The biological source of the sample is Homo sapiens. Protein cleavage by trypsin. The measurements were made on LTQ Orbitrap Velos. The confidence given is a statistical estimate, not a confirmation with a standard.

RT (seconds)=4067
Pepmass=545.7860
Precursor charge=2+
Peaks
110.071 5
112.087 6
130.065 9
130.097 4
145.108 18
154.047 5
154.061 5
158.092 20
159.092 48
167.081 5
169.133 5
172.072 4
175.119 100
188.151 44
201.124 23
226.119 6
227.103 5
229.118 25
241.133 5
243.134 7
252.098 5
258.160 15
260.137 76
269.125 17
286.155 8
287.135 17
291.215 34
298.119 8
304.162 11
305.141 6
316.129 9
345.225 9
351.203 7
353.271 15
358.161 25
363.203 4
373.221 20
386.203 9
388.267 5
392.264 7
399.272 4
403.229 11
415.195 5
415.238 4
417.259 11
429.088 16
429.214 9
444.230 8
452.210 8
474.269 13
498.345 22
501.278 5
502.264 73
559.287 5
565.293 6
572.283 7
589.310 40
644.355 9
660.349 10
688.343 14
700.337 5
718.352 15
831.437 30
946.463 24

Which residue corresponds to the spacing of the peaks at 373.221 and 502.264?
The spacing comes out at 129.043. That corresponds to glutamate (E), residue mass 129.043.

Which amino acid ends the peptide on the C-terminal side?
Arginine, R.

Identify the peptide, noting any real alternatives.
1. [iTRAQ4plex]-DLEWVER [0.99]

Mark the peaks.
112.087 is imm R-17; 145.108 is cleaved tag; 158.092 is y1-17; 159.092 is imm W; 175.119 is y1; 201.124 is int(VE-28); 229.118 is int(VE); 243.134 is int(LE); 258.160 is int(WV-28); 260.137 is b1; 286.155 is int(WV); 287.135 is y2-17; 298.119 is int(EW-18); 304.162 is y2; 316.129 is int(EW); 345.225 is a2; 373.221 is b2; 386.203 is y3-17; 403.229 is y3; 415.195 is int(EWV); 429.214 is int(LEW); 474.269 is a3; 502.264 is b3; 572.283 is y4-17; 589.310 is y4; 660.349 is a4; 688.343 is b4; 700.337 is y5-18; 718.352 is y5; 831.437 is y6

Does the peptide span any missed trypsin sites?
It has none.

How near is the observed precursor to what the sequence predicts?
Computed m/z 545.7861, giving -0.2 ppm error.

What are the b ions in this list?
b1, b2, b3 and b4.